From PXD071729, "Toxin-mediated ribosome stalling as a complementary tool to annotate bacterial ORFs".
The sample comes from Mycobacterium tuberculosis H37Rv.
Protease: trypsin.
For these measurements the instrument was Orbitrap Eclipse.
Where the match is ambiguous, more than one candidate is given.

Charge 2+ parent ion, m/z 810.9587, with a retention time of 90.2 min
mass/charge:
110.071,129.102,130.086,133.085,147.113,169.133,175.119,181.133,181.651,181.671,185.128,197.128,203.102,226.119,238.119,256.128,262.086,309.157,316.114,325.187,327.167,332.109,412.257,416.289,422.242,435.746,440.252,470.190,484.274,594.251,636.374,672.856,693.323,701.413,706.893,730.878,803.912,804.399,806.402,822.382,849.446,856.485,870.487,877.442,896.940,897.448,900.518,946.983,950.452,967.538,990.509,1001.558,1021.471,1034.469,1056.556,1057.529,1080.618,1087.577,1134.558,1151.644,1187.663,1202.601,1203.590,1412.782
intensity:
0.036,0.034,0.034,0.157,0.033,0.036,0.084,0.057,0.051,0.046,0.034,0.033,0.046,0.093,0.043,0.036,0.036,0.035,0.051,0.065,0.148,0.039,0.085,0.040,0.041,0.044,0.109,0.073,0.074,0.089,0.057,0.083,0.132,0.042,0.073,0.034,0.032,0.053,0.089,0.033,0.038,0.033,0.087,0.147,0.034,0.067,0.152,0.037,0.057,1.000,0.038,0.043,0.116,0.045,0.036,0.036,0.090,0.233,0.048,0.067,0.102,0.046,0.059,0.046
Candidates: {"LTPGTALPPPTGVFPR": "strong"}
Molecular formula: C76H121N19O20
Share of listed intensity explained: 37%
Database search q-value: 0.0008
Organism: Mycobacterium tuberculosis
What each peak is: {"175.119": "y1", "870.487": "y8", "435.746": "y8^2", "967.538": "y9", "484.274": "y9^2", "1080.618": "y10", "1151.644": "y11", "197.128": "b2-H2O", "636.374": "b7-H2O", "238.119": "internal-TPG-H2O", "256.128": "internal-TPG", "327.167": "internal-PGTA", "440.252": "internal-PGTAL"}